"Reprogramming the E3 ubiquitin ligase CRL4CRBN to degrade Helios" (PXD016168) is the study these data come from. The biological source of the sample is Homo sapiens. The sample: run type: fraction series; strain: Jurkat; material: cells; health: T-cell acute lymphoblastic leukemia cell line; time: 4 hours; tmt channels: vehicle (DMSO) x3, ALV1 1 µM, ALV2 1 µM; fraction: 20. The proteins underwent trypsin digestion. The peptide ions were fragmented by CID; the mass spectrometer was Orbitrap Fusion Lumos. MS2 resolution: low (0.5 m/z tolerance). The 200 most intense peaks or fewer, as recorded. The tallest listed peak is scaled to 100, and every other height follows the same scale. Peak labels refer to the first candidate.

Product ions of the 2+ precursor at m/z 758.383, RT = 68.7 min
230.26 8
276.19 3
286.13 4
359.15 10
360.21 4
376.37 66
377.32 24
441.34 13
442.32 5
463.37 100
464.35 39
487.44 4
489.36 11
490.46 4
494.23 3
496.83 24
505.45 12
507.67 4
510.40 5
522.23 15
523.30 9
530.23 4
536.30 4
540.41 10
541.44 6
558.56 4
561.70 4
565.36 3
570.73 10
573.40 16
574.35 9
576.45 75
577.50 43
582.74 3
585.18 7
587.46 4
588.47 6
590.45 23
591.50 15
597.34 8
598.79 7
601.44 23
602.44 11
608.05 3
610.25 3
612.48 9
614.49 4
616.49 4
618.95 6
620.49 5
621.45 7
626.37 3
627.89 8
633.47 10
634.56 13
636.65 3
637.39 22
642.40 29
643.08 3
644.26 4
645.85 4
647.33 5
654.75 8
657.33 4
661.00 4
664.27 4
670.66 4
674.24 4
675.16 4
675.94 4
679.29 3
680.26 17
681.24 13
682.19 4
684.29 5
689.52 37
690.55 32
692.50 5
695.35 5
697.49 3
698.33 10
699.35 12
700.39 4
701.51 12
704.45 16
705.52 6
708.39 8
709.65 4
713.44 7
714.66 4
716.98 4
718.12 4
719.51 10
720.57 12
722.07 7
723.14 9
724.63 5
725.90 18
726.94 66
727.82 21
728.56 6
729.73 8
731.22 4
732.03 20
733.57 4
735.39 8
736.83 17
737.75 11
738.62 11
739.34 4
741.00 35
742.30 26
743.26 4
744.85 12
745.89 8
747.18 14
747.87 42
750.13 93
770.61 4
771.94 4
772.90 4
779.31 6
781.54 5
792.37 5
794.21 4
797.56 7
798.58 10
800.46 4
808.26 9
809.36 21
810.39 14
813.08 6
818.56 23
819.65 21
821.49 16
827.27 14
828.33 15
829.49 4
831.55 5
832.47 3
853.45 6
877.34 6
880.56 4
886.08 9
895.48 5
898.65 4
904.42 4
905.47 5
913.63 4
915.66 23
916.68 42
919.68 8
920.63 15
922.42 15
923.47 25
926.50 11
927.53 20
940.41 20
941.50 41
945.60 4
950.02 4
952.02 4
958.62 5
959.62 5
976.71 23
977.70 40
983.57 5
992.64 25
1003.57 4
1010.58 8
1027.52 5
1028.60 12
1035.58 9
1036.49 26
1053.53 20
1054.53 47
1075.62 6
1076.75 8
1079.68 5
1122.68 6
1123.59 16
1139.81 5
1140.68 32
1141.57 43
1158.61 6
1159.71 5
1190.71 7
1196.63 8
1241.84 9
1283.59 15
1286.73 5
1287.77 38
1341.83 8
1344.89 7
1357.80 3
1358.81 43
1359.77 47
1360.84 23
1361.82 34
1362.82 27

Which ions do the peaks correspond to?
y1 = 376.37; y2 = 463.37; y3 = 576.45; y4 = 689.52; y5 = 818.56; y6 = 919.68; y7 = 976.71; b2 = 276.19; b5 = 597.34; b6 = 698.33; b7 = 827.27; b8 = 940.41; b9 = 1053.53; b10 = 1140.68; y7-18 = 958.62; y7-17 = 959.62; b3-18 = 359.15; b4-18 = 522.23; b6-18 = 680.26; b7-18 = 809.36; b8-18 = 922.42; b9-18 = 1035.58; y1 iso1 = 377.32; y2 iso1 = 464.35; b7-18 iso1 = 810.39

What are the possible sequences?
DC[Carbamidomethyl]TYGTEIISK[TMT6plex] - 99%

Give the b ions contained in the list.
b2, b5, b6, b7, b8, b9 and b10.

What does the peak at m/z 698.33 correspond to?
Ion: b6. m/z: 698.33. Corresponds to the first 6 residues (DCTYGT), charge 1+.